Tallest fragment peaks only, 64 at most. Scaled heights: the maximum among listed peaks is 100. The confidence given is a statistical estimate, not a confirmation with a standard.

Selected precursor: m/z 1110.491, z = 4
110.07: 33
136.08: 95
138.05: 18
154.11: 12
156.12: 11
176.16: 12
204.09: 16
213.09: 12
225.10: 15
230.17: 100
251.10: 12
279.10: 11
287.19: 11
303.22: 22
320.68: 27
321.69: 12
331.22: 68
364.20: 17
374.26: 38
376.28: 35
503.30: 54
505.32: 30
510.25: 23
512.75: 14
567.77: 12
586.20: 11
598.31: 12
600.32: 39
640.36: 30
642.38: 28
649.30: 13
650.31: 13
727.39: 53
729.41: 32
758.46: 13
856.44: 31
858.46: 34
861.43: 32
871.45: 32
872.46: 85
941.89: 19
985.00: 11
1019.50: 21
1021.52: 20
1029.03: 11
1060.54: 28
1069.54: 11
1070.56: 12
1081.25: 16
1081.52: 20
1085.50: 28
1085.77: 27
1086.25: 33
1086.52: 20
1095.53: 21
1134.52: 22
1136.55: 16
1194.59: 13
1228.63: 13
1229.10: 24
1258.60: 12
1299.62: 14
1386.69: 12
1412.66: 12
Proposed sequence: (+229.16)-TPGDFNYAYQK(+229.16)PESTTES(+79.97)PDEEDYDYESHEK(+229.16), probability 0.75
Measured neutral mass: 4437.935 Da
Labelled peaks: {"Imm-H": 110.07, "Imm-Y": 136.08, "PD internal": 213.09, "SH internal": 225.10, "intact tag": 230.17, "DY-CO internal": 251.10, "DY internal": 279.10, "a(1)": 303.22, "y(3)^2": 321.69, "b(1)": 331.22, "y(1)": 376.28, "y(2)": 505.32, "PDEED internal": 586.20, "b(4)": 600.32, "y(3)": 642.38, "y(8)^2": 650.31, "y(4)": 729.41, "y(5)": 858.46, "b(6)": 861.43, "b(11)^2": 872.46, "y(6)": 1021.52, "b(14)^2": 1029.03, "b(8)": 1095.53, "y(7)": 1136.55, "b(17)^2": 1194.59, "b(18)-H3PO4^2": 1229.10, "b(9)": 1258.60}

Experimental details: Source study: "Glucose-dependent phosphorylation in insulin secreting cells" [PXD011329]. The sample originates from Rattus norvegicus. Sample conditions: strain: INS-1E; material: cell lysate; medium: Krebs-Ringer bicarbonate HEPES buffer; extract: TiO2 phosphopeptide-enriched; multiplexed conditions: high glucose 16.7 mM and low glucose 2.5 mM at 5, 30 and 60 min. Cleaved with trypsin. Spectra from LTQ Orbitrap Elite.